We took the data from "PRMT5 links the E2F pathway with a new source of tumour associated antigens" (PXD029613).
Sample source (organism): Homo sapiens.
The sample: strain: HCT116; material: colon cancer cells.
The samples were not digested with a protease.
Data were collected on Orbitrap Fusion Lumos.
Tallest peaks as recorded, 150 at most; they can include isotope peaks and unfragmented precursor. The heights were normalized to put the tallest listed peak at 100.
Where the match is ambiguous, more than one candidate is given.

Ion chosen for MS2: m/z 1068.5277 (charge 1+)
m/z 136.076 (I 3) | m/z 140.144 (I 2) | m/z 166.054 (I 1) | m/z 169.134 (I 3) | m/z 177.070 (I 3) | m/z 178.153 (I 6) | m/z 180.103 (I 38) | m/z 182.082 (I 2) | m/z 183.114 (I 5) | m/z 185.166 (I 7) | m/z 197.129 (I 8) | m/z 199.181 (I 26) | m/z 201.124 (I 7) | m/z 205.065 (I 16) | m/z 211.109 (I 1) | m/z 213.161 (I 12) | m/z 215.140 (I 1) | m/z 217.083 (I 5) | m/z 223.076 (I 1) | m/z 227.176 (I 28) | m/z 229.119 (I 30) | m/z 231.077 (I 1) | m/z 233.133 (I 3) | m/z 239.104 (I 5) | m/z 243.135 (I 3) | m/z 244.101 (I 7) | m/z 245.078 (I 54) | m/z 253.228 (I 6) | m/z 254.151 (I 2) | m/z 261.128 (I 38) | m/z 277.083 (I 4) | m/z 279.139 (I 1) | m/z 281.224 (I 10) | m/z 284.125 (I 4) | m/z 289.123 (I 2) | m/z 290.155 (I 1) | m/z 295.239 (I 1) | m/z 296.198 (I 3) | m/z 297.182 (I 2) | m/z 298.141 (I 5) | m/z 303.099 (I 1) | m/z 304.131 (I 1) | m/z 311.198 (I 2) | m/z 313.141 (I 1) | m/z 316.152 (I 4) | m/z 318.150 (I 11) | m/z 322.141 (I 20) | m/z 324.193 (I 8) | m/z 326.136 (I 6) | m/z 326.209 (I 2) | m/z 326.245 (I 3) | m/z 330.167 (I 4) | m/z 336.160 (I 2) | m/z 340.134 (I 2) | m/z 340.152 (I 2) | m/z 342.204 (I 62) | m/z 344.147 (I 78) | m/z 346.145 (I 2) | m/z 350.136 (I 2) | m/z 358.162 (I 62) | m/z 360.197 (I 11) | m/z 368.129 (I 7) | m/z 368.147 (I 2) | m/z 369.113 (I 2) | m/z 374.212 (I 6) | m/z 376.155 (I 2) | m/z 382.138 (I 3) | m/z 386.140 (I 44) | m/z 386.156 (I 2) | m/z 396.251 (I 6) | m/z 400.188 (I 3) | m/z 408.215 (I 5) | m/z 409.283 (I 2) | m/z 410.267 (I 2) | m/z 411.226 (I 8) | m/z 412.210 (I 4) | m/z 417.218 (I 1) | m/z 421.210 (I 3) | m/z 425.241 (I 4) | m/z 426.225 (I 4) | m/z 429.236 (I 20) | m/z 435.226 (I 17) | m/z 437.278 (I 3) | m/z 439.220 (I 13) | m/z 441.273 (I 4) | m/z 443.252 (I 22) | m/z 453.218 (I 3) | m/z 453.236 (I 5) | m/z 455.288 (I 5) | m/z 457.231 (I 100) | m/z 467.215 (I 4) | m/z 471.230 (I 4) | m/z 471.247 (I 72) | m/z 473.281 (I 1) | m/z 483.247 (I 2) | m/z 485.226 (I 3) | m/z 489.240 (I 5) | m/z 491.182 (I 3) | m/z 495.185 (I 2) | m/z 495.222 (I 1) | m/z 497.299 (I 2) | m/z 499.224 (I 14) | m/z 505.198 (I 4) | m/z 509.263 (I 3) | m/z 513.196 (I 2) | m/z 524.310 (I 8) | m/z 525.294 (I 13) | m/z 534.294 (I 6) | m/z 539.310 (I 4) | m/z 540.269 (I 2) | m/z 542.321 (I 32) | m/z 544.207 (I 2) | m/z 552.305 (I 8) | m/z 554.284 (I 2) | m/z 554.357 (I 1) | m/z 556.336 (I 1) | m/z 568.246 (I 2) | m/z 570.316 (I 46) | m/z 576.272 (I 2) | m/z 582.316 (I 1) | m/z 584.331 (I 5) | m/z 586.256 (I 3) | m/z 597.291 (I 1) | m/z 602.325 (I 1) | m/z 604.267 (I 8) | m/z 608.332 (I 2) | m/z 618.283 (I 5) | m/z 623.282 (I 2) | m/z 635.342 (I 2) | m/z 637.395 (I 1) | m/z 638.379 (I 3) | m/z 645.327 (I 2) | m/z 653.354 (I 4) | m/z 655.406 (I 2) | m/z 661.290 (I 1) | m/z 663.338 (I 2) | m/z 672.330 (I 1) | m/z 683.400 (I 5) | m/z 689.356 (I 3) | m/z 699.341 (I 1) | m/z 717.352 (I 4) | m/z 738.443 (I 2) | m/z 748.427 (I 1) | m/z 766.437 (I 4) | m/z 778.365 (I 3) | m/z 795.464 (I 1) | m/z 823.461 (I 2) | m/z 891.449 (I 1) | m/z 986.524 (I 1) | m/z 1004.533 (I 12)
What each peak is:
  136.076 immonium Y
  182.082 y1
  199.181 a2
  227.176 b2
  239.104 y2
  318.150 int(IM[Oxidation]G)
  322.141 y3-CH4SO
  326.136 int(DEV-H2O)
  340.152 int(LDE-H2O)
  342.204 b3
  344.147 int(DEV)
  358.162 int(LDE)
  360.197 int(VIM[Oxidation])
  368.129 y3-H2O
  386.140 y3
  417.218 int(VIM[Oxidation]G)
  435.226 y4-CH4SO
  443.252 a4
  453.236 b4-H2O
  457.231 int(LDEV)
  471.247 b4
  489.240 int(EVIM[Oxidation])
  499.224 y4
  534.294 y5-CH4SO
  542.321 a5
  552.305 b5-H2O
  570.316 b5
  655.406 a6
  663.338 y6-CH4SO
  683.400 b6
  766.437 b7-CH4SO
  778.365 y7-CH4SO
  823.461 b8-CH4SO
  891.449 y8-CH4SO
  1004.533 parent-CH4SO
ID: ILDEVIM[Oxidation]GY
Estimated confidence: high
Other contenders: none
Modified residues: oxidation on M7; Formula: C48H77N9O16S; Intensity explained: 57%; Bonds covered: 7 of 8; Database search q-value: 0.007; From protein: Kinesin-like protein KIF11 (KIF11, P52732); Position in protein: 89-97